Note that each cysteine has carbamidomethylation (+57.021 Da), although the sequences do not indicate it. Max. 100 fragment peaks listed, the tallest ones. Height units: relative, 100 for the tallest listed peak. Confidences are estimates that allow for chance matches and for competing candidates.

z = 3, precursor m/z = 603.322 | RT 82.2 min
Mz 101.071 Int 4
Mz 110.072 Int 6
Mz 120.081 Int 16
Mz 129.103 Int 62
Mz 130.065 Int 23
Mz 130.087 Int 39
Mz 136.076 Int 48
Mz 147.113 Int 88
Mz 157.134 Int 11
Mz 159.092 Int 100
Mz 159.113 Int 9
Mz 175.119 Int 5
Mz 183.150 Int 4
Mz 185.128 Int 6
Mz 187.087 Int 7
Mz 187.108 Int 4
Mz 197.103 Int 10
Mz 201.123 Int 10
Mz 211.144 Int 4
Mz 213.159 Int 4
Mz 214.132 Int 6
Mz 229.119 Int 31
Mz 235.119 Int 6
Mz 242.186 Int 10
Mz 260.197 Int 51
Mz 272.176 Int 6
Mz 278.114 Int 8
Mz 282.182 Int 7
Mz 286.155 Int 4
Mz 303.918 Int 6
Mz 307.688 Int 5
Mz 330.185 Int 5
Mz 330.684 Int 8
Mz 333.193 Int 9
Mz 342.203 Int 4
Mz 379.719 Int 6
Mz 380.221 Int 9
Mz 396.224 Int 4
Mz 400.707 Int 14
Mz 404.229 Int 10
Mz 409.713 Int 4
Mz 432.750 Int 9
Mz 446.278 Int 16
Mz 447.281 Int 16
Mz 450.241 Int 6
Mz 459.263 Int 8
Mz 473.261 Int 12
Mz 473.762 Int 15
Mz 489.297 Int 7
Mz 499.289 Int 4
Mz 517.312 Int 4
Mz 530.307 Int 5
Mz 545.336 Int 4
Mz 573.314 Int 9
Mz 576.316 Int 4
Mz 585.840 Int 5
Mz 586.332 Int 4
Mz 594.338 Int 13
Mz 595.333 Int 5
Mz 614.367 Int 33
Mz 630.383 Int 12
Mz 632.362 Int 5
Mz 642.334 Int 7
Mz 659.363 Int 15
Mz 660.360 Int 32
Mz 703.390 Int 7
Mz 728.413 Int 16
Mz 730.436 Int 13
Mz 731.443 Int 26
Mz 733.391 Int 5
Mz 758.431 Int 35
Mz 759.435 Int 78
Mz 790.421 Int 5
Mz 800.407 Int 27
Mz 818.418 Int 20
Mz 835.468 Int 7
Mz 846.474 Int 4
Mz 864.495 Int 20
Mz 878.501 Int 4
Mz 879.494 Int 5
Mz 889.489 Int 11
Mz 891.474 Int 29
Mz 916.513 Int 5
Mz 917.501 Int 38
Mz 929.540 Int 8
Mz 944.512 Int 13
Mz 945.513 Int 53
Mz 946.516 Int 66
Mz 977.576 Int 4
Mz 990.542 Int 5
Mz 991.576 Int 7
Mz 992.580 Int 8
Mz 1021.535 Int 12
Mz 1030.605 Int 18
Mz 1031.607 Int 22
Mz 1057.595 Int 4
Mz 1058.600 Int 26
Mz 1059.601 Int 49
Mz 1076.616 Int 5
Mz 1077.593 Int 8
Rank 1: RPVGYSASVYNPLAWK, confident
Molecular formula: C85H126N22O22
Theoretical neutral mass: 1806.9417 Da
Share of listed intensity explained: 35%
Backbone bonds with an ion: 9 of 15
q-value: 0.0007
Fragment annotation:
ion	m/z
y(1)-H2O+	129.103
y(1)-NH3+	130.087
imm. Y	136.076
y(1)+	147.113
imm. W	159.092
int. PLA	282.182
y(5)++	307.688
y(2)+	333.193
int. NPLA	396.224
b(8)-H2O++	400.707
y(3)+	404.229
b(8)++	409.713
b(9)-H2O++	450.241
y(4)+	517.312
b(5)+	573.314
y(5)+	614.367
b(6)-H2O+	642.334
y(6)+	728.413
a(8)+	790.421
b(8)-H2O+	800.407
b(8)+	818.418
y(7)+	891.474
y(8)+	990.542

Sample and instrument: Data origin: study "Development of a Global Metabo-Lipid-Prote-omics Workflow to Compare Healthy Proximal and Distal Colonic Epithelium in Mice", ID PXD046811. The sample was taken from Mus musculus. Recorded for this sample: genotype: wild type; health: healthy. Peptides were generated by digestion with trypsin. The spectra come from Q Exactive HF-X, and fragmentation was by HCD.